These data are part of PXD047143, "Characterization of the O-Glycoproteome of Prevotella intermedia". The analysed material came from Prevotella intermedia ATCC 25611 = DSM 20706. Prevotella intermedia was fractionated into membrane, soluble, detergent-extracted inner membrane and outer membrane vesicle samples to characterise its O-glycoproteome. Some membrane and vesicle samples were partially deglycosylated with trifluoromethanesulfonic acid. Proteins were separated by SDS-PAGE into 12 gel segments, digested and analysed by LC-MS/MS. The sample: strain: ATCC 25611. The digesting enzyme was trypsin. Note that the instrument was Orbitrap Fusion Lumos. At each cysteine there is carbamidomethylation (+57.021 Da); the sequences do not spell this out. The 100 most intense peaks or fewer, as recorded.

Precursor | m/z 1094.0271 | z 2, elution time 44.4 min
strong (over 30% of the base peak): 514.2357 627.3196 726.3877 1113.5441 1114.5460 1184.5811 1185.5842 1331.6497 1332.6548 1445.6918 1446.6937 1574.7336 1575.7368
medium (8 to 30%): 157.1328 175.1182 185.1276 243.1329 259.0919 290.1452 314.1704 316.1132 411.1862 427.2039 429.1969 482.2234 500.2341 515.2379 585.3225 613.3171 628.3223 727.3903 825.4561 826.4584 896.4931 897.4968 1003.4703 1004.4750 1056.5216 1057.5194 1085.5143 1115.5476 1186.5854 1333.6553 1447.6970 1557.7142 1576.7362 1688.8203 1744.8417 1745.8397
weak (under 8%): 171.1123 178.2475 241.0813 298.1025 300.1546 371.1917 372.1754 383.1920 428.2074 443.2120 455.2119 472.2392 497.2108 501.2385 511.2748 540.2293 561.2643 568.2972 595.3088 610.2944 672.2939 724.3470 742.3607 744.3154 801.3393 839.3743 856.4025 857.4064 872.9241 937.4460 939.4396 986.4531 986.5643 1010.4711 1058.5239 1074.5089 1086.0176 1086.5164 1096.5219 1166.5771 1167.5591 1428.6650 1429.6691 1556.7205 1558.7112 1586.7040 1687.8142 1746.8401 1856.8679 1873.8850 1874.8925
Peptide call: ALEEGLENFAGCAVVISHDR, confident, 99%
Molecular formula: C93H147N27O32S; Mass error: -1.4 ppm; Intensity explained: 95%; From protein: Energy-dependent translational throttle protein EttA (ettA, A0A246EX97); Protein positions: 493-512; Organism: Prevotella intermedia; Order not shown by the fragments: A1-L2
Assignments: 175.1182 [y1+], 290.1452 [y2+], 427.2039 [y3+], 514.2357 [y4+], 627.3196 [y5+], 726.3877 [y6+], 825.4561 [y7+], 896.4931 [y8+], 1056.5216 [y9+], 1113.5441 [y10+], 1184.5811 [y11+], 1331.6497 [y12+], 1445.6918 [y13+], 1574.7336 [y14+], 1687.8142 [y15+], 1744.8417 [y16+], 872.9241 [y16++], 1873.8850 [y17+], 937.4460 [y17++], 185.1276 [b2+], 314.1704 [b3+], 443.2120 [b4+], 500.2341 [b5+], 613.3171 [b6+], 742.3607 [b7+], 856.4025 [b8+], 1003.4703 [b9+], 1074.5089 [b10+], 497.2108 [y4-NH3+], 610.2944 [y5-NH3+], 1096.5219 [y10-NH3+], 1166.5771 [y11-H2O+], 1167.5591 [y11-NH3+], 1428.6650 [y13-NH3+], 1556.7205 [y14-H2O+], 1557.7142 [y14-NH3+], 1856.8679 [y17-NH3+], 482.2234 [b5-H2O+], 595.3088 [b6-H2O+], 724.3470 [b7-H2O+], 839.3743 [b8-NH3+], 986.4531 [b9-NH3+], 157.1328 [a2+], 472.2392 [a5+], 585.3225 [a6+], 1085.5143 [prec-NH3++], 171.1123 [int(GL)], 241.0813 [int(EE-H2O)], 243.1329 [int(LE)], 259.0919 [int(EE)], 298.1025 [int(EEG-H2O)], 300.1546 [int(EGL)], 316.1132 [int(EEG)], 372.1754 [int(LEE)], 429.1969 [int(LEEG)], 428.2074 [y3+ isotope], 501.2385 [b5+ isotope], 515.2379 [y4+ isotope], 628.3223 [y5+ isotope], 727.3903 [y6+ isotope], 826.4584 [y7+ isotope], 857.4064 [b8+ isotope], 897.4968 [y8+ isotope], 1004.4750 [b9+ isotope], 1057.5194 [y9+ isotope], 1058.5239 [y9+ 2nd isotope], 1086.0176 [prec-NH3++ isotope], 1086.5164 [prec-NH3++ 2nd isotope], 1114.5460 [y10+ isotope], 1115.5476 [y10+ 2nd isotope], 1185.5842 [y11+ isotope], 1186.5854 [y11+ 2nd isotope], 1332.6548 [y12+ isotope], 1333.6553 [y12+ 2nd isotope], 1429.6691 [y13-NH3+ isotope], 1446.6937 [y13+ isotope], 1447.6970 [y13+ 2nd isotope], 1558.7112 [y14-NH3+ isotope], 1575.7368 [y14+ isotope], 1576.7362 [y14+ 2nd isotope], 1688.8203 [y15+ isotope], 1745.8397 [y16+ isotope], 1746.8401 [y16+ 2nd isotope], 1874.8925 [y17+ isotope]